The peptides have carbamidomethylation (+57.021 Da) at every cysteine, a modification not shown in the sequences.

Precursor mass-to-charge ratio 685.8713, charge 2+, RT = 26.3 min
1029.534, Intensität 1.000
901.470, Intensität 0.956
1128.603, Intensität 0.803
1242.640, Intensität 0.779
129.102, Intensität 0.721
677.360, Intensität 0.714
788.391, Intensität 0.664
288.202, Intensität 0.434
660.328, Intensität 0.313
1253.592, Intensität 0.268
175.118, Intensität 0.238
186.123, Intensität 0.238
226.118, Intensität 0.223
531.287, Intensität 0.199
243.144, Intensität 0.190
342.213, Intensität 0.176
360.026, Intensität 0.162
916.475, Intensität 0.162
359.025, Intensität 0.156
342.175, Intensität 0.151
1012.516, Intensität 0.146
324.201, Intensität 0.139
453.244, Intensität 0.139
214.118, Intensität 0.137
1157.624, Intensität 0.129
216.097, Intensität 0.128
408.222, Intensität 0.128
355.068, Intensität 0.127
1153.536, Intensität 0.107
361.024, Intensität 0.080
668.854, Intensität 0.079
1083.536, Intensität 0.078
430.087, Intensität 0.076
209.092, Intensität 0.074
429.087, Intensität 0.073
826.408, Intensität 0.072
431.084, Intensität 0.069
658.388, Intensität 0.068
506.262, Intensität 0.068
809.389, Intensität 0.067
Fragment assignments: 175.118 [y1]; 186.123 [int NV-CO]; 214.118 [int NV]; 226.118 [b2-NH3]; 243.144 [b2]; 288.202 [y2]; 324.201 [b3-H2O]; 342.175 [int NVQ]; 342.213 [b3]; 453.244 [b4-NH3]; 506.262 [y8-H2O^2+]; 531.287 [y4]; 660.328 [y5]; 677.360 [prec-NH3^2+]; 788.391 [y6]; 901.470 [y7]; 1012.516 [y8-NH3]; 1029.534 [y8]; 1083.536 [b9]; 1128.603 [y9]; 1242.640 [y10]
Candidate: KNVQLQENEIR
Assignment confidence: secure
Not ruled out: nothing close
Chemical formula: C57H99N19O20
Calculated mass: 1369.7314 Da
Error: -2.4 ppm
Explained intensity: 74%
Protein's organism: Homo sapiens
Precursor neutral mass: 1369.728 Da
Order taken from the database: N8-E9

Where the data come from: Species of origin: Homo sapiens. The fragmentation method was HCD.